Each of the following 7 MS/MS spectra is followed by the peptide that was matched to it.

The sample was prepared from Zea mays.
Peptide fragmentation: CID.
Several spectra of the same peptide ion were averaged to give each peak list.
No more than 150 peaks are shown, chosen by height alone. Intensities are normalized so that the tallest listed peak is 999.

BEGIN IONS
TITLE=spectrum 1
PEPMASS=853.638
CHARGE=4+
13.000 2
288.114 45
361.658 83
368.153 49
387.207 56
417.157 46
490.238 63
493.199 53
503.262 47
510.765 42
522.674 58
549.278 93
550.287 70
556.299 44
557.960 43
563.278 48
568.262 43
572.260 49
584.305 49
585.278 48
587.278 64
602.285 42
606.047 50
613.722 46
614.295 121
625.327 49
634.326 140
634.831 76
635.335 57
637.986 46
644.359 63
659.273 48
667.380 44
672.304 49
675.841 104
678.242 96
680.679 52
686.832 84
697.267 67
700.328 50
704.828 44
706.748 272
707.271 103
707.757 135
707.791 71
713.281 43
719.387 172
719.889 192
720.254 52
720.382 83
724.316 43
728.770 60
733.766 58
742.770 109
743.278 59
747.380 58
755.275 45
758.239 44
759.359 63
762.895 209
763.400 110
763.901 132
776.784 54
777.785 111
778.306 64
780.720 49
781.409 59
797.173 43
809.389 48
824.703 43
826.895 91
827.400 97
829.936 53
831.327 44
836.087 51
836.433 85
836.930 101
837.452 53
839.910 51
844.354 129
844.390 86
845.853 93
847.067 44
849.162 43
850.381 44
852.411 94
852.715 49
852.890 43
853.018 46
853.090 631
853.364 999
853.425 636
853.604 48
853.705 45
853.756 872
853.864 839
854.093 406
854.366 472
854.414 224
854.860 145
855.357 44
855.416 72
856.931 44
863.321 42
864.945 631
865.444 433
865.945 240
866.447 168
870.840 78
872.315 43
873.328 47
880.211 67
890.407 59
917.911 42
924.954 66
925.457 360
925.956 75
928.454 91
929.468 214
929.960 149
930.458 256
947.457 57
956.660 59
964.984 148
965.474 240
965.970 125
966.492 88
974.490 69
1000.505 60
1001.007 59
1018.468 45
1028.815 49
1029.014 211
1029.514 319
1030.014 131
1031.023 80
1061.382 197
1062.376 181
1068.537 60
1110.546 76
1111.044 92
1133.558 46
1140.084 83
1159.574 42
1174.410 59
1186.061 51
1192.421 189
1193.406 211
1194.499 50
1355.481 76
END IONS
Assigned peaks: 563.28 y5, 700.33 y6 +H, 549.28 y11^2, 634.33 y13^2 +GL, 719.39 y15^2 +GL, 762.90 y16^2 +S, 836.43 y17^2 +F, 557.96 y17^3, 864.95 y18^2 +G, 929.47 y19^2 +E, 964.98 y20^2 +A, 1000.51 y21^2 +A, 1029.01 y22^2 +G, 1110.55 y23^2 +Y, 831.33 b7, 1061.38 b9 +DD, 1192.42 b10 +M, 1355.48 b11 +Y, 678.24 b11^2, 706.75 b12^2 +G, 777.79 b14^2 +AA, 522.67 b9-NH3^2, 1174.41 b10-H2O, 733.77 b13-NH3^2, 634.83 y13^2 13C, 635.34 y13^2 13C2, 719.89 y15^2 13C, 720.38 y15^2 13C2, 763.40 y16^2 13C, 763.90 y16^2 13C2, 836.93 y17^2 13C, 865.44 y18^2 13C, 865.95 y18^2 13C2, 866.45 y18^2 13C3, 929.96 y19^2 13C, 930.46 y19^2 13C2, 965.47 y20^2 13C, 965.97 y20^2 13C2, 1001.01 y21^2 13C, 1029.51 y22^2 13C, 1030.01 y22^2 13C2, 1062.38 b9 13C, 1111.04 y23^2 13C, 1193.41 b10 13C
Peptide matches:
  KEVDDEDDDMYGAAEGFSGLGLGLGLGHGHGHR [near certain]
Mods: none
Bonds covered: 15 of 32

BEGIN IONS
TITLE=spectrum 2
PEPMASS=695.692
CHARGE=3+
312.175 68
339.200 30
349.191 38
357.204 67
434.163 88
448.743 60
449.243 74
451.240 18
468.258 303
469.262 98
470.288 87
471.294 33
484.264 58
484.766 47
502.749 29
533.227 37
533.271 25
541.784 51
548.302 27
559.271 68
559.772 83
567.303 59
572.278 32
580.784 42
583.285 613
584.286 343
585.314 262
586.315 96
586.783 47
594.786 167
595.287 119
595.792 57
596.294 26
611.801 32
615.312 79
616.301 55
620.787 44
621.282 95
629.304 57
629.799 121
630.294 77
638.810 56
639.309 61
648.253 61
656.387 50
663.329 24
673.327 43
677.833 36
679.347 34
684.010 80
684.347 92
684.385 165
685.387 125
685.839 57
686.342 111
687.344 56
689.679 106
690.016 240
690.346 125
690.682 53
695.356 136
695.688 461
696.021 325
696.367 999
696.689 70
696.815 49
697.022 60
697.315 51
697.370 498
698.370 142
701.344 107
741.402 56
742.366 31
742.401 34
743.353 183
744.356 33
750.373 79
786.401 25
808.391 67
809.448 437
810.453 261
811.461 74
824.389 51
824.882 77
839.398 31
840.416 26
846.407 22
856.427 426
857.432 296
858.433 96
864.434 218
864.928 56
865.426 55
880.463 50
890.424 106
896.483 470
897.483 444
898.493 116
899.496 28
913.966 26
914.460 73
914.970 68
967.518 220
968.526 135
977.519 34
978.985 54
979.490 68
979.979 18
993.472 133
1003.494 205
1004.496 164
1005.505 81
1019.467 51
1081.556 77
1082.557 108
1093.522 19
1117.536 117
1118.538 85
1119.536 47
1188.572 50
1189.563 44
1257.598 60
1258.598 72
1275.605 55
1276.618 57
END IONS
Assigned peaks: 312.18 y2 +HR, 468.26 y4 +GV, 583.29 y5 +D, 809.45 y7 +LL, 896.48 y8 +S, 448.74 y8^2, 967.52 y9 +A, 484.26 y9^2, 1082.56 y10 +N(+0.98), 541.78 y10^2, 615.31 y11^2 +F, 701.34 y13^2 +GD, 808.39 y15^2 +DV, 914.46 y17^2 +VL, 978.99 y18^2 +E, 357.20 b3 +KEV, 470.29 b4 +L, 585.31 b5 +D, 684.39 b6 +V, 741.40 b7 +G, 856.43 b8 +D, 1003.49 b9 +F, 559.77 b10^2 +N(+0.98), 1276.62 b12 +AS, 638.81 b12^2, 451.24 y4-NH3, 679.35 y6-NH3, 533.27 y10-NH3^2, 742.37 y14-NH3^2, 339.20 b3-H2O, 567.30 b5-H2O, 839.40 b8-NH3, 586.78 b11-NH3^2, 1258.60 b12-H2O, 629.80 b12-H2O^2, 686.34 b13-H2O^2, 743.35 b14-NH3^2, 656.39 a6, 689.68 parent-H2O^3, 690.02 parent-NH3^3, 695.69 parent^3, 469.26 y4 13C, 471.29 b4 13C, 484.77 y9^2 13C, 584.29 y5 13C, 586.32 b5 13C, 630.29 b12-H2O^2 13C, 639.31 b12^2 13C, 685.39 b6 13C, 690.35 parent-NH3^3 13C, 690.68 parent-NH3^3 13C2, 696.02 parent^3 13C, 742.40 b7 13C, 810.45 y7 13C, 811.46 y7 13C2, 857.43 b8 13C, 858.43 b8 13C2, 897.48 y8 13C, 898.49 y8 13C2, 899.50 y8 13C3, 914.97 y17^2 13C, 968.53 y9 13C, 979.49 y18^2 13C, 979.98 y18^2 13C2, 1004.50 b9 13C, 1005.51 b9 13C2
Peptide matches:
  KEVLDVGDFN(+0.98)ASLLDGVHR [near certain]
Mods: deamidation on N10
Bonds covered: 15 of 18

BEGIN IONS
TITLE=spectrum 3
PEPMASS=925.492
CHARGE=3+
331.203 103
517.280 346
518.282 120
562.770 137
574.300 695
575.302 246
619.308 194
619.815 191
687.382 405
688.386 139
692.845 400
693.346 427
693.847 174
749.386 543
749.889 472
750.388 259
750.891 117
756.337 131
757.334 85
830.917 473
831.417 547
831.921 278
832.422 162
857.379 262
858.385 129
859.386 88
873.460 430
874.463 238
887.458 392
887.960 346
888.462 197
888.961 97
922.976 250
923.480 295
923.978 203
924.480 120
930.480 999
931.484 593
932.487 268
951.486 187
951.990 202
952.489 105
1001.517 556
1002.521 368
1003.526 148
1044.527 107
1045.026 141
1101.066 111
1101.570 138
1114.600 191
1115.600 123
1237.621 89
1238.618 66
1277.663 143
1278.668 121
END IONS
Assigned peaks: 331.20 y3 +VGR, 517.28 y4 +W, 574.30 y5 +G, 687.38 y6 +I, 873.46 y7 +W, 930.48 y8 +G, 1001.52 y9 +A, 1114.60 y10 +I, 1277.66 y11 +Y, 756.34 b6, 857.38 b7 +T, 562.77 b10^2 +PGL, 1237.62 b11 +L, 619.31 b11^2, 692.85 b12^2 +F, 749.39 b13^2 +L, 830.92 b14^2 +Y, 887.46 b15^2 +I, 922.98 b16^2 +A, 951.49 b17^2 +G, 1044.53 b18^2 +W, 1101.07 b19^2 +I, 518.28 y4 13C, 575.30 y5 13C, 619.82 b11^2 13C, 688.39 y6 13C, 693.35 b12^2 13C, 693.85 b12^2 13C2, 749.89 b13^2 13C, 750.39 b13^2 13C2, 750.89 b13^2 13C3, 757.33 b6 13C, 831.42 b14^2 13C, 831.92 b14^2 13C2, 832.42 b14^2 13C3, 858.39 b7 13C, 859.39 b7 13C2, 874.46 y7 13C, 887.96 b15^2 13C, 888.46 b15^2 13C2, 888.96 b15^2 13C3, 923.48 b16^2 13C, 923.98 b16^2 13C2, 924.48 b16^2 13C3, 931.48 y8 13C, 932.49 y8 13C2, 951.99 b17^2 13C, 952.49 b17^2 13C2, 1002.52 y9 13C, 1003.53 y9 13C2, 1045.03 b18^2 13C, 1101.57 b19^2 13C, 1115.60 y10 13C, 1238.62 b11 13C, 1278.67 y11 13C
Peptide matches:
  HWGEFVTPGLLFLYIAGWIGWVGR [near certain]
Mods: none
Bonds covered: 14 of 23

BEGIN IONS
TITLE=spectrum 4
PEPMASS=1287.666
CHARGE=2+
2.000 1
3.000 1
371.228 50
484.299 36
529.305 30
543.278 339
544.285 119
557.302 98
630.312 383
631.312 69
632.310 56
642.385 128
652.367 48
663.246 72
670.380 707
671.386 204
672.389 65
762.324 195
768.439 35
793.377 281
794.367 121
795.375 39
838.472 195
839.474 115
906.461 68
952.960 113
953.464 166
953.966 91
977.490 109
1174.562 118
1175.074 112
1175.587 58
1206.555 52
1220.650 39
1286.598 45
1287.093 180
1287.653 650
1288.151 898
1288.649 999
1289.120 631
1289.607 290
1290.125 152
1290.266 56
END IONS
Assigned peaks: 543.28 y5, 630.31 y6 +S, 793.38 y7 +Y, 906.46 y8 +I, 977.49 y9 +A, 952.96 y18^2, 1174.56 y22^2, 557.30 b5, 670.38 b6 +L, 838.47 b8 +PA, 1220.65 b12, 652.37 b6-H2O, 529.31 a5, 642.39 a6, 1287.65 parent^2, 544.29 y5 13C, 631.31 y6 13C, 632.31 y6 13C2, 671.39 b6 13C, 672.39 b6 13C2, 794.37 y7 13C, 795.38 y7 13C2, 839.47 b8 13C, 953.46 y18^2 13C, 953.97 y18^2 13C2, 1175.07 y22^2 13C, 1175.59 y22^2 13C2, 1288.15 parent^2 13C, 1288.65 parent^2 13C2
Peptide matches:
  IIWSGLPAPDGLDYVAIYSPPSSR [very likely]
Mods: none
Bonds covered: 10 of 23

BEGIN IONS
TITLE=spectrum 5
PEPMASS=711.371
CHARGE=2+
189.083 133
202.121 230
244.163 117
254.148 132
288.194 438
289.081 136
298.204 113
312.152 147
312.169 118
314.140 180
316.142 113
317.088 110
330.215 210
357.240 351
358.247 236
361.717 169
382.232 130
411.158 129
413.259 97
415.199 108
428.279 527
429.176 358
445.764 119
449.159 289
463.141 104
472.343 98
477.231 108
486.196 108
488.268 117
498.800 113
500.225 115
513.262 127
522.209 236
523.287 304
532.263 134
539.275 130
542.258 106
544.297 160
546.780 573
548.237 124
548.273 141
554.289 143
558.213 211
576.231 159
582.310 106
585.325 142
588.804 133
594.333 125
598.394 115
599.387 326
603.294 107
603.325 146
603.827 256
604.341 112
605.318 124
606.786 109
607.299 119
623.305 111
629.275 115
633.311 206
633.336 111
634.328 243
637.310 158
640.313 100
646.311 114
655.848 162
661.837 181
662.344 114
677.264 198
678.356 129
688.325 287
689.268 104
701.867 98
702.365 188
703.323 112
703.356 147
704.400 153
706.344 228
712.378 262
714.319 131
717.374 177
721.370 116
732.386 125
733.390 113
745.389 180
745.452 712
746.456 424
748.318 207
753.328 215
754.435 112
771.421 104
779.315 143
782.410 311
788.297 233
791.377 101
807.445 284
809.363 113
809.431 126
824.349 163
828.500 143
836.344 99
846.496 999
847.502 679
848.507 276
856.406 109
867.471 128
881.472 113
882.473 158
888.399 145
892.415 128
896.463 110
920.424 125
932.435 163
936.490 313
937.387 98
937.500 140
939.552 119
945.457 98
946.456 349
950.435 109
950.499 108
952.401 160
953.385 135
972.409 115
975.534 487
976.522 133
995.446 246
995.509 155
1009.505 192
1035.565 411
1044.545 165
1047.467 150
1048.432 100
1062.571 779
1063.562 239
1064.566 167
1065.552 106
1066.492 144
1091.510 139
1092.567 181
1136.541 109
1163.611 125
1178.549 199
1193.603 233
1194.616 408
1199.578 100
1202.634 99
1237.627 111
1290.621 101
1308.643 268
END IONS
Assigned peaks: 244.16 y2 +PK, 357.24 y3 +L, 428.28 y4 +A, 598.39 y6 +GL, 745.45 y7 +F, 846.50 y8 +T, 975.53 y9 +E, 488.27 y9^2, 1062.57 y10 +S, 1193.60 y11 +M, 1308.64 y12 +D, 576.23 b5, 677.26 b6 +T, 824.35 b7 +F, 1178.55 b11, 828.50 y8-H2O, 1044.55 y10-H2O, 523.29 y10-NH3^2, 588.80 y11-NH3^2, 1290.62 y12-H2O, 646.31 y12-NH3^2, 429.18 b4-H2O, 558.21 b5-H2O, 1047.47 b10-H2O, 548.24 a5, 702.37 parent-H2O^2, 298.20 int LAL, 449.16 int MSET, 463.14 int DMSE, 746.46 y7 13C, 847.50 y8 13C, 848.51 y8 13C2, 976.52 y9 13C, 1063.56 y10 13C, 1064.57 y10 13C2, 1065.55 y10 13C3
Peptide matches:
  LDMSETFGLALPK [near certain]
Mods: none
Bonds covered: 10 of 12

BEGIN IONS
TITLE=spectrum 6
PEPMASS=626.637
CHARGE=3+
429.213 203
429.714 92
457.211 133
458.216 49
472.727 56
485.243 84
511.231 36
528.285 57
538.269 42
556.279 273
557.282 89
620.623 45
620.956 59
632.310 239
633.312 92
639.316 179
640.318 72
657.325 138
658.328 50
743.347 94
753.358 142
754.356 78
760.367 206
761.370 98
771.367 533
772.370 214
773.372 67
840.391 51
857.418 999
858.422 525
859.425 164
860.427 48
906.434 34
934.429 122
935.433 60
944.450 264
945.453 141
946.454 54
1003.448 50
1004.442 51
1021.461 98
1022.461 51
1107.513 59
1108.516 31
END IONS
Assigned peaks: 485.24 y3 +YFR, 632.31 y4 +F, 760.37 y5 +Q, 857.42 y6 +P, 429.21 y6^2, 944.45 y7 +S, 472.73 y7^2, 1107.51 y8 +Y, 457.21 b4, 556.28 b5 +V, 657.33 b6 +T, 771.37 b7 +N, 934.43 b8 +Y, 1021.46 b9 +S, 511.23 b9^2, 743.35 y5-NH3, 840.39 y6-NH3, 538.27 b5-H2O, 639.32 b6-H2O, 753.36 b7-H2O, 1003.45 b9-H2O, 1004.44 b9-NH3, 528.29 a5, 906.43 a8, 620.62 parent-H2O^3, 620.96 parent-NH3^3, 429.71 y6^2 13C, 458.22 b4 13C, 557.28 b5 13C, 633.31 y4 13C, 640.32 b6-H2O 13C, 658.33 b6 13C, 754.36 b7-H2O 13C, 761.37 y5 13C, 772.37 b7 13C, 773.37 b7 13C2, 858.42 y6 13C, 859.43 y6 13C2, 860.43 y6 13C3, 935.43 b8 13C, 945.45 y7 13C, 946.45 y7 13C2, 1022.46 b9 13C, 1108.52 y8 13C
Peptide matches:
  HTAFVTNYSPQFYFR [near certain]
Mods: none
Bonds covered: 9 of 14

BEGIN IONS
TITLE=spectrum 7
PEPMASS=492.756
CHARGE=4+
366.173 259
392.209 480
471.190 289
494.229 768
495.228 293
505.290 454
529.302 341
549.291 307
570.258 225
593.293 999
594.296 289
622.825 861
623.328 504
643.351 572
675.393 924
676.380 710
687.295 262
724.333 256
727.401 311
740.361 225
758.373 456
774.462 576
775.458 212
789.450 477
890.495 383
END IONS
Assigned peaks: 392.21 y4, 505.29 y5 +I, 675.39 y7 +GI, 774.46 y8 +V, 549.29 y11^2 +GEH, 622.83 y12^2 +F, 366.17 b3 +LDH, 593.29 b5 +QV, 724.33 b6 +M, 471.19 int FGEH, 594.30 b5 13C, 623.33 y12^2 13C, 775.46 y8 13C
Peptide matches:
  LDHQVMFGEHVGIIGSTK [very likely]
Mods: none
Bonds covered: 8 of 17